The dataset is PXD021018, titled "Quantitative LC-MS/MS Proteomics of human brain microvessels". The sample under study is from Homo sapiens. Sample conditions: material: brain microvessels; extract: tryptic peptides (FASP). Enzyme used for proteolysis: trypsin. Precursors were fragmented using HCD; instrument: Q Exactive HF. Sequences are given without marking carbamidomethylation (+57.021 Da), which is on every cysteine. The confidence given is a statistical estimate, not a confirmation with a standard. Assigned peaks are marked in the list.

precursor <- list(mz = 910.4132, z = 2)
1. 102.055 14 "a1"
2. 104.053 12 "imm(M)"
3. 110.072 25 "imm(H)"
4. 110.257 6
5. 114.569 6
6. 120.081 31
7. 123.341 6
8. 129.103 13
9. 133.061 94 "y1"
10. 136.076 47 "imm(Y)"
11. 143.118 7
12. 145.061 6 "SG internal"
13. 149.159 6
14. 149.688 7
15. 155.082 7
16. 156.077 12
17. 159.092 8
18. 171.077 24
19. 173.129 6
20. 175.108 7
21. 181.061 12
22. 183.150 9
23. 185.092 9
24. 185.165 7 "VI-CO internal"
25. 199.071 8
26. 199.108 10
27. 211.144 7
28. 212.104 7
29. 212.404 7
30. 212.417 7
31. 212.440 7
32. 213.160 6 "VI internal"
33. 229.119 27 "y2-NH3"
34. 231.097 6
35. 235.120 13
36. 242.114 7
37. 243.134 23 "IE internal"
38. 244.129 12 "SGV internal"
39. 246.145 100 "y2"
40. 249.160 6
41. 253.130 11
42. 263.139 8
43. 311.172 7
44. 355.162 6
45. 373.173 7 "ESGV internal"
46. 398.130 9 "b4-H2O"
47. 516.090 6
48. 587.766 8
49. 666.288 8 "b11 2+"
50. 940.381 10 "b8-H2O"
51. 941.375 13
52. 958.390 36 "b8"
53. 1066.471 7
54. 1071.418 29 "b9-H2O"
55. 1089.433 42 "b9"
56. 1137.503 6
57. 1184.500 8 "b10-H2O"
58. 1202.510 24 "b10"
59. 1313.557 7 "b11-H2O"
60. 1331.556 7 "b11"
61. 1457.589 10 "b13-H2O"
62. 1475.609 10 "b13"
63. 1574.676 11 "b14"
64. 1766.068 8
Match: EGNDLYHEMIESGVIN
Confidence in the match: high, 90%
Molecular formula: C77H118N20O29S
Calculated monoisotopic mass: 1818.8094 Da
Matched intensity: 63%
Cleavages seen: 7 of 15
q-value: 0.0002
Taxon: Homo sapiens
Neutral mass: 1818.812 Da
Specificity: one end was not made by the enzyme